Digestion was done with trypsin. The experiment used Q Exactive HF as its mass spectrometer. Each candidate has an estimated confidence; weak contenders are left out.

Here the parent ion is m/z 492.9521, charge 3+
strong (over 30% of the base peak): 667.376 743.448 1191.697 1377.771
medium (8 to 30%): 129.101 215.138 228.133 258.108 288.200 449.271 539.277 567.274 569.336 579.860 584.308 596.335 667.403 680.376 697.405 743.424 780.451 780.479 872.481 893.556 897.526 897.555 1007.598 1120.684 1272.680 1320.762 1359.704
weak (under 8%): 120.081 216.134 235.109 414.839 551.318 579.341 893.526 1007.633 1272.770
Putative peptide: VGEALNLLAFSSKK
Est. probability: 0.99
Not ruled out: n/a
Formula: C67H113N17O20 | Theoretical neutral mass: 1475.8348 Da | Mass error: -0.2 ppm | Intensity explained: 64% | Backbone bonds with an ion: 10 of 13 | Neutral mass: 1475.834 Da | Order not fixed by the main ion series: S11-K14
Fragment ions: 120.081 imm(F); 129.101 a2; 216.134 y4-H2O^2+; 228.133 int LN; 235.109 int FS; 258.108 int GEA; 449.271 y4; 567.274 b6-NH3; 584.308 b6; 596.335 y5; 667.376 y6; 680.376 y13-H2O^2+; 780.451 y7; 893.556 y8; 1007.598 y9; 1120.684 y10; 1191.697 y11; 1320.762 y12; 1377.771 y13